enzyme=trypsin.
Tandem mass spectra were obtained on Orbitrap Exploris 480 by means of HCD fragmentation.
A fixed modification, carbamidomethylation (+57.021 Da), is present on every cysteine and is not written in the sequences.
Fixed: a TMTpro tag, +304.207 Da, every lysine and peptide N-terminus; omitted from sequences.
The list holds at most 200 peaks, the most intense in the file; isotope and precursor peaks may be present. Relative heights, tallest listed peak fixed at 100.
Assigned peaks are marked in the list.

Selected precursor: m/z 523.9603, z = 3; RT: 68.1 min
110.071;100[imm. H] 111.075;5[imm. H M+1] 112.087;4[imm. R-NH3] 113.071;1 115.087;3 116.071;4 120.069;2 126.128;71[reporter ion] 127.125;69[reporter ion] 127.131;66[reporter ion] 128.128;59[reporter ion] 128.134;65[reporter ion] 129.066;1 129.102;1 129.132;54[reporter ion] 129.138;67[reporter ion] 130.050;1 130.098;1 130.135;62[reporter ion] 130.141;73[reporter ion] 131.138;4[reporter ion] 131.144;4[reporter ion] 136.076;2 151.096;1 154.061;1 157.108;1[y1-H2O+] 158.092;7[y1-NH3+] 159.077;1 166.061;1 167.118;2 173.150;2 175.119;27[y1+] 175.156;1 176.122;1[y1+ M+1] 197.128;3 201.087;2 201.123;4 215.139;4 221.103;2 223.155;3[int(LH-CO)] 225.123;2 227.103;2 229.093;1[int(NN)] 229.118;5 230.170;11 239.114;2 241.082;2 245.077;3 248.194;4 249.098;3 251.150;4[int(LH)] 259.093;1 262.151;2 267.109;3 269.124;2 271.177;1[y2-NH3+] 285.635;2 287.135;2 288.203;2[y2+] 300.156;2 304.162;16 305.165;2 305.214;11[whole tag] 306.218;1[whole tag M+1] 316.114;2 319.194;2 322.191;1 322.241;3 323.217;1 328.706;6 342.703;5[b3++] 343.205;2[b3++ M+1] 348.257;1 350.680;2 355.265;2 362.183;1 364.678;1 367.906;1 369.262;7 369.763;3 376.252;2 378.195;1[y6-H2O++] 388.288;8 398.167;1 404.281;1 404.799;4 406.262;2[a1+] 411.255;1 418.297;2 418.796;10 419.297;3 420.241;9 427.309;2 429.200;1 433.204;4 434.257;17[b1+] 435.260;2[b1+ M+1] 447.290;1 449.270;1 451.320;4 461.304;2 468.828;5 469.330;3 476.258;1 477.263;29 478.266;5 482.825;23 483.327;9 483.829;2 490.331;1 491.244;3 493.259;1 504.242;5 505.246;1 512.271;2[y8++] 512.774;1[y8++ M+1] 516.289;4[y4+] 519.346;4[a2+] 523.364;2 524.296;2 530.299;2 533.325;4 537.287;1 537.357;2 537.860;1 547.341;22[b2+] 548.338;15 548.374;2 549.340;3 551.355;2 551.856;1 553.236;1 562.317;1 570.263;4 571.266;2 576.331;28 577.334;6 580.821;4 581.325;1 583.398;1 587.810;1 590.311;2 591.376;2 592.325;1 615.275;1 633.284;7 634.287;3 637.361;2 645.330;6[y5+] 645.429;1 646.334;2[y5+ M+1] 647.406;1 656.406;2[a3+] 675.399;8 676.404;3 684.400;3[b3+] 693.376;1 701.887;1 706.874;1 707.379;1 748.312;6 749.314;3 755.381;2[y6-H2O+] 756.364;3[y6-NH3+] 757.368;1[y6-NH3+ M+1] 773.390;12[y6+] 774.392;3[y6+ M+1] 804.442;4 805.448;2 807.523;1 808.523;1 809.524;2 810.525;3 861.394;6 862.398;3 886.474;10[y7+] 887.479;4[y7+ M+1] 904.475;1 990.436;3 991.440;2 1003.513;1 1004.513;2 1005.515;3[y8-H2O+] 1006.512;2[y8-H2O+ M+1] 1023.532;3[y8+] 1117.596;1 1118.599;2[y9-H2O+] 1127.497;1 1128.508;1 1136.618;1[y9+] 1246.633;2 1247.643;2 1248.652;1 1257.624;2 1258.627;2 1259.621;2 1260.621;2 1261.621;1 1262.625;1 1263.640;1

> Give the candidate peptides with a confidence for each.
ELHLQENNIR (almost certain, 99%)